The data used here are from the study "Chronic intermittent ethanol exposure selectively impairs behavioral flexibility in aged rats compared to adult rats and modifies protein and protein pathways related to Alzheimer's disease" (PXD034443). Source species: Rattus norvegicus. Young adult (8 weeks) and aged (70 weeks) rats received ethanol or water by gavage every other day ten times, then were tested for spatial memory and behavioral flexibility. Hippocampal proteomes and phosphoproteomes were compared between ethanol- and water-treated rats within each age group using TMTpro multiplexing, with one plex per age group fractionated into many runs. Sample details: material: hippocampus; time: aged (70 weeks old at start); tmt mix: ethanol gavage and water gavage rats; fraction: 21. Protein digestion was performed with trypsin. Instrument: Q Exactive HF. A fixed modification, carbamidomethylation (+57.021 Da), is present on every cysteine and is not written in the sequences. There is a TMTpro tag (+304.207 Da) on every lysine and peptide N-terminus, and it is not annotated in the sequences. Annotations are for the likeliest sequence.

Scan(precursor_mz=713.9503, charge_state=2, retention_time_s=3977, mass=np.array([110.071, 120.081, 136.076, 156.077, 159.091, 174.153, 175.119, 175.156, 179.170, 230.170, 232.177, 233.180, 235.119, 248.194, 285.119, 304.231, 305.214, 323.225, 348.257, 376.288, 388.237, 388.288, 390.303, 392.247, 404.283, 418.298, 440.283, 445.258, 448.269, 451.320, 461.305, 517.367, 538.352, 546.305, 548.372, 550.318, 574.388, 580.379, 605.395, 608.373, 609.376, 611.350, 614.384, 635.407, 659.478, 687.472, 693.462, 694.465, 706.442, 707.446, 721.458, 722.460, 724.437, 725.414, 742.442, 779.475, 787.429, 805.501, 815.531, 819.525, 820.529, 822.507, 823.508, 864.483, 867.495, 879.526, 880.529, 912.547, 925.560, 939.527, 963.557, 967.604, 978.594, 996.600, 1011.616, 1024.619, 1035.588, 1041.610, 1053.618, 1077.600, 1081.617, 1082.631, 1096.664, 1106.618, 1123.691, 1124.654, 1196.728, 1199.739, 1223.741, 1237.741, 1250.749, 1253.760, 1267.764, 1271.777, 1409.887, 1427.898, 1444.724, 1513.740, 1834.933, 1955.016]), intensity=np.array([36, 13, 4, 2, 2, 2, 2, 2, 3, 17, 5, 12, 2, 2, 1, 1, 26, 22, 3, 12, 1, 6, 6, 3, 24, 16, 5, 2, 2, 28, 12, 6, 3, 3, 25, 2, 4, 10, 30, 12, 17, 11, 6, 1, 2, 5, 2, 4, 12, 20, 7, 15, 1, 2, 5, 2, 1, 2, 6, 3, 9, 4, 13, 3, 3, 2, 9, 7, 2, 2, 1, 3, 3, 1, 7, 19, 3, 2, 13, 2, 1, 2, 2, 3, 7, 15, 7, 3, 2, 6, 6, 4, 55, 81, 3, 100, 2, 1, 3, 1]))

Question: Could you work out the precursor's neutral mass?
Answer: With 1.00728 as the proton mass, (m/z − 1.00728) × 2 = 1425.886 Da.

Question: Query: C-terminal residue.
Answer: Lysine [K].

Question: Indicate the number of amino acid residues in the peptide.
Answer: Residues: 8.

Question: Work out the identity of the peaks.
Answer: 605.395 is y_3; 451.320 is y_1; 305.214 is tag ion; 548.372 is y_2; 404.283 is b_1; 120.081 is imm. F; 706.442 is y_4; 376.288 is a_1; 461.305 is b_2; 608.373 is b_3; 580.379 is a_3; 721.458 is b_4; 822.507 is b_5; 819.525 is y_5; 693.462 is a_4; 879.526 is b_6

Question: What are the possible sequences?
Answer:
#1 VGFITGPK (99%)

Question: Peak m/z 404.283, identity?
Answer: m/z 404.283 is due to b_1, that is, the first residue (V), charge 1+.

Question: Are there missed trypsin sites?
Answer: Zero missed sites.